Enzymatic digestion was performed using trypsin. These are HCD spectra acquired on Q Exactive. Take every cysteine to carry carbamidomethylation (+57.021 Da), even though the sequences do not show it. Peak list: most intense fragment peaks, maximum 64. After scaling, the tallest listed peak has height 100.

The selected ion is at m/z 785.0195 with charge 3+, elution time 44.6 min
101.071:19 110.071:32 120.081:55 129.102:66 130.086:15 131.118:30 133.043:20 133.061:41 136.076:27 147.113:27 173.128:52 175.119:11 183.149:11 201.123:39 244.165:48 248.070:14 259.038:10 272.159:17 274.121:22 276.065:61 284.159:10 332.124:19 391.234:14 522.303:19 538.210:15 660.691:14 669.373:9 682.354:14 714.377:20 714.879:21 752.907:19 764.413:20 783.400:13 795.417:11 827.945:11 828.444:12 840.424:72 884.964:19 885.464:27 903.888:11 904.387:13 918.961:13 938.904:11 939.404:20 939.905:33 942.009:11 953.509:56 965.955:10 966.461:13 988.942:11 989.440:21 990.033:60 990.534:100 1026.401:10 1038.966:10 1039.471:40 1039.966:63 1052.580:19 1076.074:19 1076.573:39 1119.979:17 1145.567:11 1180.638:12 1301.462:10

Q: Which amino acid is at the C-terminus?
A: Lysine (K)

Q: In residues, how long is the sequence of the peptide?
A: 20 residues.

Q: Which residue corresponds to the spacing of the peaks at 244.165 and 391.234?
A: A gap of 147.069 fits phenylalanine (F), residue mass 147.068.

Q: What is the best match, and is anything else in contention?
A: DCFTCSNCKQVIGTGSFFPK
ID confidence: 0.99

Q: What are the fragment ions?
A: 147.113: y1; 244.165: y2; 391.234: y3; 682.354: y6; 783.400: y7; 840.424: y8; 953.509: y9; 1052.580: y10; 1180.638: y11; 965.955: y17^2; 276.065: b2; 1301.462: b10; 129.102: y1-H2O; 130.086: y1-NH3; 248.070: a2; 272.159: internal-IGT; 101.071: imm(Q); 120.081: imm(F); 133.043: imm(C(cam)); 966.461: y17^2 13C

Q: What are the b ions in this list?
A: b2 and b10.